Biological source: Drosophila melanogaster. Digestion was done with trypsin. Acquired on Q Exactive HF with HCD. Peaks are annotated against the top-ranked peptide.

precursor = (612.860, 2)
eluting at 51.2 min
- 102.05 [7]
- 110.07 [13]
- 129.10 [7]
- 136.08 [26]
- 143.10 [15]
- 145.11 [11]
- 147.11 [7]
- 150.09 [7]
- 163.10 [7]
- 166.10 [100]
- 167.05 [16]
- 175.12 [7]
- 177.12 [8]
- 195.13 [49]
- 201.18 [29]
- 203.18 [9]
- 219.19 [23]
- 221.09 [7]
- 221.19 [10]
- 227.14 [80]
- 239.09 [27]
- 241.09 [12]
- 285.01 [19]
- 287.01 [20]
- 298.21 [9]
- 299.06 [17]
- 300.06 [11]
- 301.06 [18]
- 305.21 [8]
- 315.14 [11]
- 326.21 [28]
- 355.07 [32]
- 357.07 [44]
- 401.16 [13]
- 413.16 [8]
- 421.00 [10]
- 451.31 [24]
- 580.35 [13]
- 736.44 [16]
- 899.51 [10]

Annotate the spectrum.
| m/z | ion |
|---|---|
| 102.05 | imm(E) |
| 136.08 | imm(Y) |
| 227.14 | b2 |
| 298.21 | a3 |
| 305.21 | tag ion |
| 326.21 | b3 |
| 451.31 | y1 |
| 580.35 | y2 |
| 736.44 | y4 |
| 899.51 | y5 |

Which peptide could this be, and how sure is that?
1) [Acetyl]-ALVYGVEK[iTRAQ8plex] (prob. 0.99)

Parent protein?
Mitochondrial 2-oxoglutarate/malate carrier protein (CG18418-RA, H1UUE4), residues 29 to 36 (shared; other genes: 2).

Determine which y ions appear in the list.
y1, y2, y4 and y5.

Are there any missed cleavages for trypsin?
No, none.

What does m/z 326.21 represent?
You are looking at b3 at m/z 326.21, which corresponds to the first 3 residues (ALV), charge 1+.